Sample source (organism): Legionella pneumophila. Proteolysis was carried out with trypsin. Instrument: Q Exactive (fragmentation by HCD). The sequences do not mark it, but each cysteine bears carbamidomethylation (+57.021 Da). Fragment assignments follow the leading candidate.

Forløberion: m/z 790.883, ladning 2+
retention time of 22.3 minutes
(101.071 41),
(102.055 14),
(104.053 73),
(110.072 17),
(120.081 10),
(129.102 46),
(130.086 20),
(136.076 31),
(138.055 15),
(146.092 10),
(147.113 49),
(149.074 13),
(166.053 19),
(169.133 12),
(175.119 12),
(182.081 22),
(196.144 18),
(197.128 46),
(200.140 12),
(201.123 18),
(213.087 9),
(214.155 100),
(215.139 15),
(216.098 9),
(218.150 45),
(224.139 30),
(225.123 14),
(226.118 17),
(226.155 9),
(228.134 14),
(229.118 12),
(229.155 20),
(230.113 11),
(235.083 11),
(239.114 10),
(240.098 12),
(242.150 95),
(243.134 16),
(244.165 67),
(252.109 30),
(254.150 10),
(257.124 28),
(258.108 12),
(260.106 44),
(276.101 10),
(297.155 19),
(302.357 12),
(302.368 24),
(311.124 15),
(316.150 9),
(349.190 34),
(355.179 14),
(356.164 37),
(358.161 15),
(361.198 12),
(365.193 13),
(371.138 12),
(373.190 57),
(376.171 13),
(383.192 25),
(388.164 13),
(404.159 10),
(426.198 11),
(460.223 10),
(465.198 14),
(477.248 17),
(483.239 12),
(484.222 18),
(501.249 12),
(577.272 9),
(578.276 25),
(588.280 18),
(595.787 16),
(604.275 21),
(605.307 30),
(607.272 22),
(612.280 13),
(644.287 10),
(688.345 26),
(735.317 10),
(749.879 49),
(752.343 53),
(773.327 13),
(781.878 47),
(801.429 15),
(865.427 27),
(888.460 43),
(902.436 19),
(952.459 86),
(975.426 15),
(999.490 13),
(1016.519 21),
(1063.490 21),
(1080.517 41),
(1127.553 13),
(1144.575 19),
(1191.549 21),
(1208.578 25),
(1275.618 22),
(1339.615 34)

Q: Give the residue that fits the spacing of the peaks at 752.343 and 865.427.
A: The residue mass of leucine or isoleucine (L/I) is 113.084, which matches the gap of 113.084.

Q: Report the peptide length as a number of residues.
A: Number of residues: 13.

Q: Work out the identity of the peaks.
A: {"a1": 101.071, "Imm-M": 104.053, "y1-18": 129.102, "y1-17": 130.086, "y1": 147.113, "y2-18": 200.140, "y2-17": 201.123, "a2": 214.155, "int QS": 216.098, "y2": 218.150, "b2-18": 224.139, "b2-17": 225.123, "b2": 242.150, "int QQ": 257.124, "int MQ": 260.106, "int M[+15.9949]Q": 276.101, "y3": 349.190, "b3-18": 355.179, "b3-17": 356.164, "b3": 373.190, "int MQQ": 388.164, "int M[+15.9949]QQ": 404.159, "y4-17": 460.223, "y4": 477.248, "b4-18": 483.239, "b4-17": 484.222, "b4": 501.249, "y5-17": 588.280, "y10-18^2+": 595.787, "y5": 605.307, "b5-17": 612.280, "y6-64": 688.345, "y6-17": 735.317, "y6": 752.343, "parent-18^2+": 781.878, "y7-64": 801.429, "y7": 865.427, "y8-64": 888.460, "y8": 952.459, "y9-64": 1016.519, "y9-17": 1063.490, "y9": 1080.517, "y10-64": 1144.575, "y10-17": 1191.549, "y10": 1208.578, "y11-64": 1275.618, "y11": 1339.615}

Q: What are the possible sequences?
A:
- QLMQQSIM[+15.9949]QQMAK [99%]

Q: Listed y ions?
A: y1, y2, y3, y4, y5, y6, y7, y8, y9, y10 and y11.

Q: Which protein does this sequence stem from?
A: DUF945 domain-containing protein (JBK99_07375, A0A4V4P5E0), residues 402 to 414 (not unique: other genes encoding it, 6).